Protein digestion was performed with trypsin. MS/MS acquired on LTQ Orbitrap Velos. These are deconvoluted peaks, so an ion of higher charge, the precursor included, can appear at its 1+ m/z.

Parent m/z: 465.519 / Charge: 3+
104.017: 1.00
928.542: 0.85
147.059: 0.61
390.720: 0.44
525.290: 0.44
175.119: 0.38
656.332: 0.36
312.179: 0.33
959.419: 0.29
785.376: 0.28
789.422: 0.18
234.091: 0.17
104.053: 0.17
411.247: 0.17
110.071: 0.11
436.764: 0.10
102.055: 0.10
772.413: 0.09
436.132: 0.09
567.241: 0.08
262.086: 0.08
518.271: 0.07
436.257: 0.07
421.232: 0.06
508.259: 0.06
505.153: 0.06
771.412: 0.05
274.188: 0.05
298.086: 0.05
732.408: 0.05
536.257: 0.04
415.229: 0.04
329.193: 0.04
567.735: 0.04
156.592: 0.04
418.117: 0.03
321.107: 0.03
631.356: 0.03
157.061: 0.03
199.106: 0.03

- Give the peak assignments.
  175.119,y1
312.179,y2
156.592,y2++
411.247,y3
525.290,y4
656.332,y5
785.376,y6
959.419,y7
567.241,y8++
262.086,b2
436.132,b3
508.259,y4-NH3
147.059,a1
234.091,a2
102.055,immonium E
104.053,immonium M
110.071,immonium H

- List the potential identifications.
  C[Propionamide]SC[Propionamide]C[Propionamide]EMNVHR
Confidence in the match: very strong

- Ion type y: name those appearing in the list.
  y1, y2, y3, y4, y5, y6, y7 and y8.

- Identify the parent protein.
  Protein kinase C gamma type (Prkcg, P63318), residues 131 to 140.

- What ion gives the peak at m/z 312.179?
  mz=312.179; ion=y2; description=the last 2 residues (HR), charge 1+

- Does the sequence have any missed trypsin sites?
  Missed cleavages: none.